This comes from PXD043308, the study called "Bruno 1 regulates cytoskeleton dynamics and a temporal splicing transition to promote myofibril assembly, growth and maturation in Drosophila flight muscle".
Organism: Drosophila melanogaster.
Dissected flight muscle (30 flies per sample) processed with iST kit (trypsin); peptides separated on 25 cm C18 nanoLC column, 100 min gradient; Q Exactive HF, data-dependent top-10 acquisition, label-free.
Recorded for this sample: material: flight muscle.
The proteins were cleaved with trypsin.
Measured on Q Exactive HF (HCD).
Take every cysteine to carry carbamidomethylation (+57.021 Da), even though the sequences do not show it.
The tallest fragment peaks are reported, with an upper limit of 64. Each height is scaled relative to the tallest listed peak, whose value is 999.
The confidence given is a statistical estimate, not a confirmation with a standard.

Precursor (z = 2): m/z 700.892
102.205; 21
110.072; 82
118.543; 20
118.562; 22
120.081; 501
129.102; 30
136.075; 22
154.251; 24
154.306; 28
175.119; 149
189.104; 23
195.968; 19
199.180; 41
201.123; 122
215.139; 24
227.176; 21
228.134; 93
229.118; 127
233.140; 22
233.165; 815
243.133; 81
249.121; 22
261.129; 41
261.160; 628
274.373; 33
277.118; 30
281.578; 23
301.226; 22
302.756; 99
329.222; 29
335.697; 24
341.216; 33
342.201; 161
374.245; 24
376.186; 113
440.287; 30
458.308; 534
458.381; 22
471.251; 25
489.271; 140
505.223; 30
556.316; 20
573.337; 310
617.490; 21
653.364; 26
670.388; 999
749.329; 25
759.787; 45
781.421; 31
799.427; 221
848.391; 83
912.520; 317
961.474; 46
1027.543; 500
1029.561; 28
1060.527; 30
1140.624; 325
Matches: {"FLIDIEPN(deam)GLLR": 0.99}
Matched intensity: 83%; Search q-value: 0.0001; Protein: Protein Obscurin (Obsc, A8DYP0); Organism: Drosophila melanogaster; Precursor neutral mass: 1399.769 Da; Order not shown by the fragments: F1-L2, G9-L11
Peak annotations:
120.081 → imm. F
175.119 → y1
199.180 → internal LI-CO
201.123 → internal ID-CO
215.139 → internal IE-CO
227.176 → internal LI
229.118 → internal ID
233.165 → a2
243.133 → internal IE
261.160 → b2
335.697 → y6²⁺
342.201 → internal LID
374.245 → b3
458.308 → y4
489.271 → b4
573.337 → y5
653.364 → y6-NH3
670.388 → y6
781.421 → y7-H2O
799.427 → y7
912.520 → y8
1027.543 → y9
1140.624 → y10